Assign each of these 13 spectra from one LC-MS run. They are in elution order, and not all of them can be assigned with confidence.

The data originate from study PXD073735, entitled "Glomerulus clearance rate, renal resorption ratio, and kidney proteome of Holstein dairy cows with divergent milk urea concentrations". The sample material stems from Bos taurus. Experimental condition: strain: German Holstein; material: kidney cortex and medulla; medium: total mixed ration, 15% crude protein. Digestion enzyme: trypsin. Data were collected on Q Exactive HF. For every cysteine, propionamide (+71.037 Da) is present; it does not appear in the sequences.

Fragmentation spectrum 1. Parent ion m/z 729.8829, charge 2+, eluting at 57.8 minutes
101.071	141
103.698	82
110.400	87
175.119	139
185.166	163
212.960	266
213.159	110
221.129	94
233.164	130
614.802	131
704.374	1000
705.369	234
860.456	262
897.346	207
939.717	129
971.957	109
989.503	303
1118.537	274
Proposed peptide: IVQEEGVPTLW[Dioxidation]R
Posterior probability: 0.85
Not ruled out: other, 0.15
Measured neutral mass: 1457.751 Da
Order not fixed by the main ion series: I1-V2, G6-V7, P8-W11
What each peak is: y(1) (175.119) | y(5) (704.374) | y(7) (860.456) | y(8) (989.503) | y(9) (1118.537) | b(2) (213.159) | y(10)-H2O^2+ (614.802) | a(2) (185.166) | imm(Q) (101.071)

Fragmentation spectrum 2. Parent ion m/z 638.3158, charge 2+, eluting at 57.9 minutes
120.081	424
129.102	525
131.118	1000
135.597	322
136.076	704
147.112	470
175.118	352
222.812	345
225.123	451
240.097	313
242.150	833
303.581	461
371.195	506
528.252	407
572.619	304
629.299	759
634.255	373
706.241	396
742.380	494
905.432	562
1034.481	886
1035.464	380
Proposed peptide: LQEYITM[Dioxidation]FAK
Posterior probability: 0.85
Not ruled out: other, 0.15
Measured neutral mass: 1274.617 Da
Order not fixed by the main ion series: L1-Q2, M7-A9
What each peak is: y(1) (147.112) | y(4) (528.252) | y(5) (629.299) | y(6) (742.380) | y(7) (905.432) | y(8) (1034.481) | b(2) (242.150) | b(3) (371.195) | y(1)-H2O (129.102) | b(2)-NH3 (225.123) | imm(F) (120.081) | imm(Y) (136.076)

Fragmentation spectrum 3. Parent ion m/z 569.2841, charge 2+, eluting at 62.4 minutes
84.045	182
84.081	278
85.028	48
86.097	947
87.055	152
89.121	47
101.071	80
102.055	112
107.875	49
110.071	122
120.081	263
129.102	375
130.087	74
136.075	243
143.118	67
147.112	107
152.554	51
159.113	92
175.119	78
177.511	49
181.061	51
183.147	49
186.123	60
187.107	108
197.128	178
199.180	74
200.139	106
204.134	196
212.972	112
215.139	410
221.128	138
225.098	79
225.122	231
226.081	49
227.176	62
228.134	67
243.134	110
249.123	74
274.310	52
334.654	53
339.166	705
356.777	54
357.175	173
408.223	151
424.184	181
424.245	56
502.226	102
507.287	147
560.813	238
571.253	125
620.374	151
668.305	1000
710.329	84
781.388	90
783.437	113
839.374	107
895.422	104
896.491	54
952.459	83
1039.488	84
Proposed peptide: ELNLPFGGM[Dioxidation]K
Posterior probability: 0.85
Not ruled out: other, 0.15
Measured neutral mass: 1136.554 Da
Order not fixed by the main ion series: E1-L2, G7-M9
What each peak is: y(1) (147.112) | y(4) (424.184) | y(5) (571.253) | y(6) (668.305) | y(6)^2+ (334.654) | y(7) (781.388) | b(2) (243.134) | b(3) (357.175) | y(1)-H2O (129.102) | y(1)-NH3 (130.087) | b(2)-H2O (225.122) | b(3)-H2O (339.166) | a(1) (102.055) | a(2) (215.139) | int. LN-CO (200.139) | int. LN (228.134) | imm(E-H2O) (84.045) | imm(K-NH3) (84.081) | imm(L/I) (86.097) | imm(N) (87.055) | imm(F) (120.081)

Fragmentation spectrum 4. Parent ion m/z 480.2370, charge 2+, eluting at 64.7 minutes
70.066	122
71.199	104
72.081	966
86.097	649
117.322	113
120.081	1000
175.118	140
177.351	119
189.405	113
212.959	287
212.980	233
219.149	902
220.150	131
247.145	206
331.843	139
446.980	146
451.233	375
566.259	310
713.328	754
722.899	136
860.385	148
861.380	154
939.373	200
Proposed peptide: VFFDLM[Dioxidation]R
Posterior probability: 0.90
Not ruled out: none
Measured neutral mass: 958.459 Da
Order not fixed by the main ion series: V1-F2, L5-M6
What each peak is: y(1) (175.118) | y(3) (451.233) | y(4) (566.259) | y(5) (713.328) | b(2) (247.145) | a(2) (219.149) | imm(V) (72.081) | imm(L/I) (86.097) | imm(F) (120.081)

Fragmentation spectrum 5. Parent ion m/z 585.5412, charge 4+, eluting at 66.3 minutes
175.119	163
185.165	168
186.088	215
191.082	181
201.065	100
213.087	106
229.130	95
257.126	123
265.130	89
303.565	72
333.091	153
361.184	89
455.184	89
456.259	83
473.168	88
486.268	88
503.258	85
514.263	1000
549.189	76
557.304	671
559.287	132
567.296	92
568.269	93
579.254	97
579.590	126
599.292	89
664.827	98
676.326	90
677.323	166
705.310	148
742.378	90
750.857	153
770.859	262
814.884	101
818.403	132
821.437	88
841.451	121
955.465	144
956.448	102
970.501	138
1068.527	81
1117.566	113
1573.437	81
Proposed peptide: LVSEGQALPDMEIHLQTDADR picked at isotope +1
Posterior probability: 0.90
Not ruled out: none
Measured neutral mass: 2338.136 Da (M+1 peak)
Order not fixed by the main ion series: L1-L8, P9-D10, Q16-D18, A19-D20
What each peak is: y(1) (175.119) | y(3) (361.184) | y(6) (705.310) | y(7) (818.403) | y(8) (955.465) | y(9) (1068.527) | y(10)^2+ (599.292) | y(11)^2+ (664.827) | y(13)^2+ (770.859) | a(2) (185.165) | int. GQA (257.126) | int. PDME (473.168)

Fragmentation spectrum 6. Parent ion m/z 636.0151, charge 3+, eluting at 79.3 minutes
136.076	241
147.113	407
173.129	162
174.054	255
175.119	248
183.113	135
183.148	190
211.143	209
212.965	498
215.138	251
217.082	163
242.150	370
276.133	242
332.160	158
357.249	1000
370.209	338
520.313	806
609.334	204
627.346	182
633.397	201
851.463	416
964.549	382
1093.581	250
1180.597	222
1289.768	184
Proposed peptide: LQQVGTVSELW[Dioxidation]IYPIK
Posterior probability: 0.90
Not ruled out: none
Measured neutral mass: 1905.023 Da
Order not fixed by the main ion series: L1-Q2, V4-T6, V7-S8, P14-I15
What each peak is: y(1) (147.113) | y(3) (357.249) | y(4) (520.313) | y(5) (633.397) | y(6) (851.463) | y(7) (964.549) | y(8) (1093.581) | b(2) (242.150) | b(3) (370.209) | b(6) (627.346) | b(6)-H2O (609.334) | int. PI-CO (183.148) | int. PI (211.143) | int. SE (217.082) | int. LW[Dioxidation] (332.160) | imm(Y) (136.076)

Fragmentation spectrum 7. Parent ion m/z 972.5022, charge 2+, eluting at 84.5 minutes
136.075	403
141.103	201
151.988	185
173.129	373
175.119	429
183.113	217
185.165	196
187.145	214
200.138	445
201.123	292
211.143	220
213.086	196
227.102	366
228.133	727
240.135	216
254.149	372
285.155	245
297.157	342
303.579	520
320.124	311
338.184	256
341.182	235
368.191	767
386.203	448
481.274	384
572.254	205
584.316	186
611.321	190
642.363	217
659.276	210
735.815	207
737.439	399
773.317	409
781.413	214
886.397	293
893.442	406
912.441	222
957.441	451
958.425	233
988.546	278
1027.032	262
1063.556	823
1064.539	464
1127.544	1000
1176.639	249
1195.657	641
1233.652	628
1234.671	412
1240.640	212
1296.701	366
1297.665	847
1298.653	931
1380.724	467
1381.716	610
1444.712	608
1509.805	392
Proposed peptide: NLGTLFGLGLALNSSM[Oxidation]YR picked at isotope +1
Posterior probability: 0.99
Not ruled out: none
Measured neutral mass: 1942.990 Da (M+1 peak)
Order not fixed by the main ion series: N1-L2, G9-L10, S15-M16
What each peak is: y(1) (175.119) | y(2) (338.184) | y(4) (572.254) | y(5) (659.276) | y(6) (773.317) | y(7) (886.397) | y(8) (957.441) | y(10) (1127.544) | y(11) (1240.640) | y(12) (1297.665) | y(13) (1444.712) | b(2) (228.133) | b(3) (285.155) | b(4) (386.203) | y(8)-CH4SO (893.442) | y(10)-CH4SO (1063.556) | y(11)-CH4SO (1176.639) | y(12)-CH4SO (1233.652) | y(13)-CH4SO (1380.724) | b(4)-H2O (368.191) | b(5)-H2O (481.274) | a(2) (200.138) | imm(Y) (136.075) | y(13)-CH4SO 13C (1381.716)

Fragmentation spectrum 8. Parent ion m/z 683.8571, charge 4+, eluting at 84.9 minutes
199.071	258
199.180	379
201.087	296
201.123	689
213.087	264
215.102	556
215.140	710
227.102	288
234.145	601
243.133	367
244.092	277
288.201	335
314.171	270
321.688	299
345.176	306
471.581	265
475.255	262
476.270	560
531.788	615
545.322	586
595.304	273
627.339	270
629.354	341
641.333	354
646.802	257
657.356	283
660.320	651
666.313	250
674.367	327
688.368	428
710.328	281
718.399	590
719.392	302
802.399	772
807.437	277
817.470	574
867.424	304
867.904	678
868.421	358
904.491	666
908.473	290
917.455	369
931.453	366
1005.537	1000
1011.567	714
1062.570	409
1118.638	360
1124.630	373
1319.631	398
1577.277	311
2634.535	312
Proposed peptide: EAVVHGLNESEATYLITSVELLESK picked at isotope +1
Posterior probability: 0.90
Not ruled out: none
Measured neutral mass: 2731.399 Da (M+1 peak)
Order not fixed by the main ion series: E1-A2, V3-L15, E20-L21, L22-E23, S24-K25
What each peak is: y(2) (234.145) | y(4) (476.270) | y(6) (718.399) | y(7) (817.470) | y(8) (904.491) | y(9) (1005.537) | y(10) (1118.638) | b(2) (201.087) | y(3)-H2O (345.176) | b(7)-H2O (688.368) | b(9)-H2O (931.453) | b(13)-H2O (1319.631) | b(13)-H2O^2+ (660.320)

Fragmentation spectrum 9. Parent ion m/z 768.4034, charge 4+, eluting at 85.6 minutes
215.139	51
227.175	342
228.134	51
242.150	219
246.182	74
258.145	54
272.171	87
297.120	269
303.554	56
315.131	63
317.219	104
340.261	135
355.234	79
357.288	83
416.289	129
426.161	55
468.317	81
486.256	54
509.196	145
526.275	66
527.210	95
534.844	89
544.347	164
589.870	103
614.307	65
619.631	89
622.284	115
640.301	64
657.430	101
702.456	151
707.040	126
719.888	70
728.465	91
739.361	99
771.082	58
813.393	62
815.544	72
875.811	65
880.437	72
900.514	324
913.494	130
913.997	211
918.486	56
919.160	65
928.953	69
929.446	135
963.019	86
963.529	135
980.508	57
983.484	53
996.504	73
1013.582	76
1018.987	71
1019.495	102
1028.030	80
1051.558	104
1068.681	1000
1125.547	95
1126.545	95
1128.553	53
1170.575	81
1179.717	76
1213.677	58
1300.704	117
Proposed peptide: EGQETLVKEEVGAFLHSEALGDALQVAVK picked at isotope +3
Posterior probability: 0.99
Not ruled out: none
Measured neutral mass: 3069.584 Da (M+3 peak)
Order not fixed by the main ion series: E1-Q3, E4-V7, K8-E10, G12-H16, E18-A19, G21-D22, V28-K29
What each peak is: y(2) (246.182) | y(3) (317.219) | y(4) (416.289) | y(5) (544.347) | y(6) (657.430) | y(7) (728.465) | y(9) (900.514) | y(10) (1013.582) | y(12) (1213.677) | y(13) (1300.704) | y(18)^2+ (913.494) | y(19)^2+ (963.019) | y(22)^3+ (771.082) | y(26)^3+ (918.486) | b(3) (315.131) | b(22)^2+ (1170.575) | b(3)-H2O (297.120) | b(4)-H2O (426.161) | b(5)-H2O (527.210) | b(6)-H2O (640.301) | b(7)-H2O (739.361) | b(9)-H2O (996.504) | b(10)-H2O (1125.547) | b(10)-NH3 (1126.545) | b(18)-H2O^2+ (983.484) | b(19)-H2O^2+ (1018.987) | b(19)-NH3^2+ (1019.495) | int. VGA (228.134) | int. ALG (242.150) | int. VKEE (486.256) | y(18)^2+ 13C (913.997) | y(19)^2+ 13C (963.529)

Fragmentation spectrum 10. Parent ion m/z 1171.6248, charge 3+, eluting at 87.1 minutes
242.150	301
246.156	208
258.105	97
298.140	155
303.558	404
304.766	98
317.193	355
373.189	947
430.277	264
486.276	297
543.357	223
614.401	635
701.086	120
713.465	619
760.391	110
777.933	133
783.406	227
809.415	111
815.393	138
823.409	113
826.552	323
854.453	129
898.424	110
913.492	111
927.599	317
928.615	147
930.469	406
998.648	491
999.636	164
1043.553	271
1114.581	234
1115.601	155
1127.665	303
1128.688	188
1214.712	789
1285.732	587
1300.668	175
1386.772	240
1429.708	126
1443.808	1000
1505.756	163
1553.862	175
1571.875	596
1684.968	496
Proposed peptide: MLQLPEAFLAGEAGEGGGVIQGTASEATLVALLAAR picked at isotope +1
Posterior probability: 0.99
Not ruled out: none
Measured neutral mass: 3511.853 Da (M+1 peak)
Order not fixed by the main ion series: M1-Q3, P5-A7, G11-E12, A13-V19, A35-R36
What each peak is: y(2) (246.156) | y(3) (317.193) | y(4) (430.277) | y(5) (543.357) | y(6) (614.401) | y(7) (713.465) | y(8) (826.552) | y(9) (927.599) | y(10) (998.648) | y(11) (1127.665) | y(12) (1214.712) | y(13) (1285.732) | y(14) (1386.772) | y(15) (1443.808) | y(16) (1571.875) | y(17) (1684.968) | b(3) (373.189) | b(4) (486.276) | b(7) (783.406) | b(8) (930.469) | b(9) (1043.553) | b(10) (1114.581) | b(12) (1300.668) | y(16)-H2O (1553.862) | y(16)-NH3^2+ (777.933) | int. LQ (242.150) | int. PEA (298.140)

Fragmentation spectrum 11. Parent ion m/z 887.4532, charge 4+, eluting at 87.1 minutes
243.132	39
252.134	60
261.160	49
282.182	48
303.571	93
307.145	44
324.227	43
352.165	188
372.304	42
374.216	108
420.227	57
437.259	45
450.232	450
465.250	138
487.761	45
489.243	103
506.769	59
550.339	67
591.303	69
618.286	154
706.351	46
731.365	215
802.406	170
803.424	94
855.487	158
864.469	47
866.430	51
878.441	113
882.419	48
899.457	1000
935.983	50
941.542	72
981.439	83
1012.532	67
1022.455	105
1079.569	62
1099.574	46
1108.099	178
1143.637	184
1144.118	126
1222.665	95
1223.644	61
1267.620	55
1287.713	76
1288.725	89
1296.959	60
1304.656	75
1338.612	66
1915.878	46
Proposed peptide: GFFLLSGVYDLEPIMHTSENAPLLPALEDAQR picked at isotope +3
Posterior probability: 0.85
Not ruled out: other, 0.15
Measured neutral mass: 3545.784 Da (M+3 peak)
Order not fixed by the main ion series: G1-F3, L5-A21, P22-L23, A30-R32
What each peak is: y(3) (374.216) | y(4) (489.243) | y(5) (618.286) | y(6) (731.365) | y(7) (802.406) | y(8) (899.457) | y(8)^2+ (450.232) | y(9) (1012.532) | y(9)^2+ (506.769) | y(11) (1222.665) | b(3) (352.165) | b(4) (465.250) | y(8)-NH3 (882.419) | y(15)-H2O^2+ (803.424) | int. LE (243.132) | int. FL (261.160) | int. APL (282.182) | int. PLL (324.227)

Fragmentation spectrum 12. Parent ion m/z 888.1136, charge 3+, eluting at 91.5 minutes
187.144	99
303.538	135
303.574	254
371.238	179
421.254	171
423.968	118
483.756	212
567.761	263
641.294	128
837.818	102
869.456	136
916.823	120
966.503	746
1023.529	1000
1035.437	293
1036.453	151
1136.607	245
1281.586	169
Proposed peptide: WM[Oxidation]SESGIIDVFLMLGPSVFDVFR picked at isotope +1
Posterior probability: 0.75
Not ruled out: W[Oxidation]MSESGIIDVFLMLGPSVFDVFR picked at isotope +1, 0.10
Measured neutral mass: 2661.319 Da (M+1 peak)
What each peak is, taking the likeliest candidate: y(3) (421.254) | y(7) (869.456) | y(8) (966.503) | y(8)^2+ (483.756) | y(9) (1023.529) | y(10) (1136.607) | b(9) (1035.437) | b(11) (1281.586)

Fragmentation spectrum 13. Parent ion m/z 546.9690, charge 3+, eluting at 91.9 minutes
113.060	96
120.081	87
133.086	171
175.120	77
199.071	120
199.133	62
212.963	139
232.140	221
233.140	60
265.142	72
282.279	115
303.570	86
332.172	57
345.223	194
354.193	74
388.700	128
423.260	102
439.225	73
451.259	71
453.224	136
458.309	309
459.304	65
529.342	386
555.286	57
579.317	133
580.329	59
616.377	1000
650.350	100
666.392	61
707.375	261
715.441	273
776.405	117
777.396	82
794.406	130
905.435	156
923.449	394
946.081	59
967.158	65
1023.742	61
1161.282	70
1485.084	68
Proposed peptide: unassigned
Measured neutral mass: 1637.885 Da